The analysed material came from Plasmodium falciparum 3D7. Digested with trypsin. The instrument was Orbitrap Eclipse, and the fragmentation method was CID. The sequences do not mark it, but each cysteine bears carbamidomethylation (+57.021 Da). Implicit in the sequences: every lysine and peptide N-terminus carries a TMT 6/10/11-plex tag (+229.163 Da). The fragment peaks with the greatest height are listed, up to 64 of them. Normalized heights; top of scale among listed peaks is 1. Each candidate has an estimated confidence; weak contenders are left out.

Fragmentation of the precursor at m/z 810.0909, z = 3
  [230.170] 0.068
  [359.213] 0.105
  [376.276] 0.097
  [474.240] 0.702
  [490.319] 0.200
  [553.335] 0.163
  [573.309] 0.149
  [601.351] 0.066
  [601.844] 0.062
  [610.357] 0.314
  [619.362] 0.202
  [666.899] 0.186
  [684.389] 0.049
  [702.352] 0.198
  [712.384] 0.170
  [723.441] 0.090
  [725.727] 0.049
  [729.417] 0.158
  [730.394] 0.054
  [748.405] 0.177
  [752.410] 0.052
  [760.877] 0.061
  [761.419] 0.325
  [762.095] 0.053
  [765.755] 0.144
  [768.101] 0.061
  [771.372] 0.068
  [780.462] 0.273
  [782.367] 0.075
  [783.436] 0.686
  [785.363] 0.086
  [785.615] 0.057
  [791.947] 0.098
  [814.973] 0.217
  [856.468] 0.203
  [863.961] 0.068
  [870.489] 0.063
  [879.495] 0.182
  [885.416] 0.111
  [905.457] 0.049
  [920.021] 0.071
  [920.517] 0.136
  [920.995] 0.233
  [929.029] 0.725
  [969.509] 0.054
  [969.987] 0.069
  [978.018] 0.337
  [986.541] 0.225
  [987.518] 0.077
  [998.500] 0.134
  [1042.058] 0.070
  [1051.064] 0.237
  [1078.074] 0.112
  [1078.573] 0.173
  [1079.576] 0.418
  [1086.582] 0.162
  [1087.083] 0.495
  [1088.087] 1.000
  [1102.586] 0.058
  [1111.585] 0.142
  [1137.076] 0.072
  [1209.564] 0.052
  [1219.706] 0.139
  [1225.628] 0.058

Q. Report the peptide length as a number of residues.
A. 14 residues in total.

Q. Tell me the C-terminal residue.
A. It is lysine (K).

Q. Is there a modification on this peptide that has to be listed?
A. The answer is yes: phosphorylation on S5.

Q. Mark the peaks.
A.
- y1, 376.276
- y2, 490.319
- y3, 619.362
- y4, 748.405
- y5^2, 553.335
- y6, 1219.706
- y6^2, 610.357
- y7^2, 666.899
- y8^2, 723.441
- y9^2, 780.462
- y10^2, 863.961
- y12^2, 978.018
- b1, 359.213
- b2, 474.240
- b3, 573.309
- b4, 702.352
- b8, 1209.564
- b11^2, 905.457
- b12^2, 969.987
- y3-18, 601.351
- y4-18, 730.394
- y6-17^2, 601.844
- y10-98^2, 814.973
- y11-98^2, 879.495
- y12-98^2, 929.029
- y12-17^2, 969.509
- y13-98^2, 986.541
- b5-98, 771.372
- b6-98, 885.416
- b7-98, 998.500
- b8-98, 1111.585
- b9-98, 1225.628
- b10-98^2, 791.947
- b11-98^2, 856.468
- b12-98^2, 920.995
- tag ion, 230.170

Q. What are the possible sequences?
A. EDVES(ph)NLINKEENK
How sure: confident, 99%